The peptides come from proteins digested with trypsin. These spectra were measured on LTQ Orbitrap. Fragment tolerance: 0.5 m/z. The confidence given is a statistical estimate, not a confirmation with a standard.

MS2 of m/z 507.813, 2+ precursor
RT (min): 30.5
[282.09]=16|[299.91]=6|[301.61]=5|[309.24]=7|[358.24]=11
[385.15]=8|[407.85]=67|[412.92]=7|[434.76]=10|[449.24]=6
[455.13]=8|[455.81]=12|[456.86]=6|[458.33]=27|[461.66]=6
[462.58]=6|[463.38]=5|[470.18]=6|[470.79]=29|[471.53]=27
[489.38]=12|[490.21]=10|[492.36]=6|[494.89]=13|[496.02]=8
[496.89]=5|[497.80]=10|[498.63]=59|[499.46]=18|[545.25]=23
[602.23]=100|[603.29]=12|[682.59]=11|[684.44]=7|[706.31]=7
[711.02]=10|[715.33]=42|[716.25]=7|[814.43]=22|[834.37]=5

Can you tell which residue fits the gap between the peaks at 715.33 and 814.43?
Measured gap 99.10 versus residue mass 99.07: a match to valine (V).

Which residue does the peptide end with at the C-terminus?
Arginine, symbol R.

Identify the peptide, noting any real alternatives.
VTVLGHVQR(+6) (0.99)

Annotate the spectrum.
282.09 (b3-H2O), 301.61 (y5^2), 309.24 (y2), 358.24 (y6^2), 407.85 (y7^2), 458.33 (y8^2), 470.18 (b5), 498.63 (parent-H2O^2), 545.25 (y4), 602.23 (y5), 603.29 (y5+i), 706.31 (b7), 715.33 (y6), 716.25 (y6+i), 814.43 (y7), 834.37 (b8)

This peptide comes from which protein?
ATP-dependent 6-phosphofructokinase, liver type (Pfkl, P12382), residues 293 to 301; the same sequence is also encoded elsewhere (other genes: 1).

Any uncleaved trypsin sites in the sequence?
No missed cleavages.

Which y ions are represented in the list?
y2, y4, y5, y6, y7 and y8.